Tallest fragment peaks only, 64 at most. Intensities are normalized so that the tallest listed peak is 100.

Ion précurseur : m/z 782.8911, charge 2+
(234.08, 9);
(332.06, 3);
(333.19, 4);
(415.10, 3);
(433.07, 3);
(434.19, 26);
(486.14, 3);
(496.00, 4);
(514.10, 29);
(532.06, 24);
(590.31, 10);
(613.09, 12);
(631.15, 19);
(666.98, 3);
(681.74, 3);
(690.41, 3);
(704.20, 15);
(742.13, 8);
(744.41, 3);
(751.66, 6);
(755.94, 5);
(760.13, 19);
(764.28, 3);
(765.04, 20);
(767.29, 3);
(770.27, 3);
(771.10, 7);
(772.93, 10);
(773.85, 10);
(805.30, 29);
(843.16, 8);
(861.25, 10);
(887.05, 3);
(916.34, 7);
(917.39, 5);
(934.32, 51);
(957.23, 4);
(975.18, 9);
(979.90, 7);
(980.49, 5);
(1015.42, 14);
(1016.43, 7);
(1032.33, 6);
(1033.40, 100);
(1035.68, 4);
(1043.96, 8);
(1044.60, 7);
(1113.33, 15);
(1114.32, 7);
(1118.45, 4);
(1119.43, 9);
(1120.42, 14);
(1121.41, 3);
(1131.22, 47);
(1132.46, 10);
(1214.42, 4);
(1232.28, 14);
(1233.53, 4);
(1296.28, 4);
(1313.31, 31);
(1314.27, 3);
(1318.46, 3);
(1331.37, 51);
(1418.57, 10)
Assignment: SDETVVETNGVTVSK 99%
PTMs: none | Formula: C64H109N17O28 | Monoisotopic mass: 1563.7628 Da | Precursor error: +3.1 ppm | Share of listed intensity explained: 75% | Source protein: Probable coiled coil protein (VNG_0849C, Q9HR60) | Position in protein: 4-18 | Species: Halobacterium salinarum | Neutral mass: 1563.768 Da | Order taken from the database: S1-D2
What each peak is:
(234.08, 9) y2;
(332.06, 3) b3;
(333.19, 4) y3;
(415.10, 3) b4-H2O;
(433.07, 3) b4;
(434.19, 26) y4;
(486.14, 3) unassigned;
(496.00, 4) unassigned;
(514.10, 29) b5-H2O;
(532.06, 24) b5;
(590.31, 10) y6;
(613.09, 12) b6-H2O;
(631.15, 19) b6;
(666.98, 3) unassigned;
(681.74, 3) y13++;
(690.41, 3) unassigned;
(704.20, 15) y7;
(742.13, 8) b7-H2O;
(744.41, 3) unassigned;
(751.66, 6) unassigned;
(755.94, 5) unassigned;
(760.13, 19) b7;
(764.28, 3) unassigned;
(765.04, 20) unassigned;
(767.29, 3) unassigned;
(770.27, 3) unassigned;
(771.10, 7) unassigned;
(772.93, 10) unassigned;
(773.85, 10) parent-H2O++;
(805.30, 29) y8;
(843.16, 8) b8-H2O;
(861.25, 10) b8;
(887.05, 3) unassigned;
(916.34, 7) y9-H2O;
(917.39, 5) unassigned;
(934.32, 51) y9;
(957.23, 4) b9-H2O;
(975.18, 9) b9;
(979.90, 7) unassigned;
(980.49, 5) unassigned;
(1015.42, 14) y10-H2O;
(1016.43, 7) unassigned;
(1032.33, 6) b10;
(1033.40, 100) y10;
(1035.68, 4) unassigned;
(1043.96, 8) unassigned;
(1044.60, 7) unassigned;
(1113.33, 15) b11-H2O;
(1114.32, 7) unassigned;
(1118.45, 4) unassigned;
(1119.43, 9) unassigned;
(1120.42, 14) unassigned;
(1121.41, 3) unassigned;
(1131.22, 47) b11;
(1132.46, 10) y11;
(1214.42, 4) b12-H2O;
(1232.28, 14) b12;
(1233.53, 4) y12;
(1296.28, 4) unassigned;
(1313.31, 31) unassigned;
(1314.27, 3) unassigned;
(1318.46, 3) unassigned;
(1331.37, 51) b13;
(1418.57, 10) b14

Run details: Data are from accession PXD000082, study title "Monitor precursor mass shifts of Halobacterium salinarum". Species listed for the study: Halobacterium salinarum and Homo sapiens. Cells lysed; gas vesicles removed by flotation and ultracentrifugation (GV-depleted lysate); proteins trypsin-digested, C18 spin-column cleanup; LC-MS/MS on LTQ-Orbitrap XL, SEQUEST search. The sample: strain: NRC-1; material: gas vesicle-depleted cell lysate; medium: complex Halobacterium medium with trace metals (CM+). Protein digestion was performed with trypsin. Note that fragmentation was by CID. The fragment scans are low resolution (about ±0.5 m/z).